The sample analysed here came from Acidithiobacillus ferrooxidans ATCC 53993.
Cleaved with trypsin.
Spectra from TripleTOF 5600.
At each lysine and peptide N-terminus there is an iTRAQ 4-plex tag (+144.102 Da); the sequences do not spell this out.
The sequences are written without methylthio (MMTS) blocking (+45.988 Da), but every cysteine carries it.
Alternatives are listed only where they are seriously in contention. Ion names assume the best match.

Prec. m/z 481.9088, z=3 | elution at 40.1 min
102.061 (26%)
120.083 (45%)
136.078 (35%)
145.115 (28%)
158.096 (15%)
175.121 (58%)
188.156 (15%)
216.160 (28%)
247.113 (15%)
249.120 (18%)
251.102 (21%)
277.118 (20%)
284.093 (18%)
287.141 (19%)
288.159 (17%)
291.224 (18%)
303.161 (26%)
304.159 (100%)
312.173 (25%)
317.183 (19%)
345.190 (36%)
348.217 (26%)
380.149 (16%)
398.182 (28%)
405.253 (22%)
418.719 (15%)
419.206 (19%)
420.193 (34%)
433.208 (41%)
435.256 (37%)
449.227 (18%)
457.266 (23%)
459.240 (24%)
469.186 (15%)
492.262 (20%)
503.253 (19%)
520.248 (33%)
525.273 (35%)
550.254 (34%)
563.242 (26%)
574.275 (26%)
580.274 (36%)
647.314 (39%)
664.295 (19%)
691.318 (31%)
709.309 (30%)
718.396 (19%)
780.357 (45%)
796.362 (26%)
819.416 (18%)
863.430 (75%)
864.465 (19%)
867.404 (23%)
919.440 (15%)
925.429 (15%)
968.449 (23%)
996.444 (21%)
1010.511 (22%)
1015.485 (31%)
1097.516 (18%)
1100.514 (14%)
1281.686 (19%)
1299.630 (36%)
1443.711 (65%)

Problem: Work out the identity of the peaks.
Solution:
120.083 imm(F)
136.078 imm(Y)
175.121 y1
304.159 y2
345.190 b2
433.208 y3
550.254 y8^2
563.242 y4-NH3
580.274 y4
647.314 b4-NH3
709.309 y5
780.357 y6
919.440 y7-NH3

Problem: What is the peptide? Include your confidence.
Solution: AEYRAEFEER
Conf.: very likely, 90%

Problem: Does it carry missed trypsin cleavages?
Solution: Yes; the enzyme missed 1, after R4.

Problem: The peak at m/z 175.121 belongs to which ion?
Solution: The peak at m/z 175.121 comes from y1, that is, the last residue (R), charge 1+.

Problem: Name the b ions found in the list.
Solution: b2.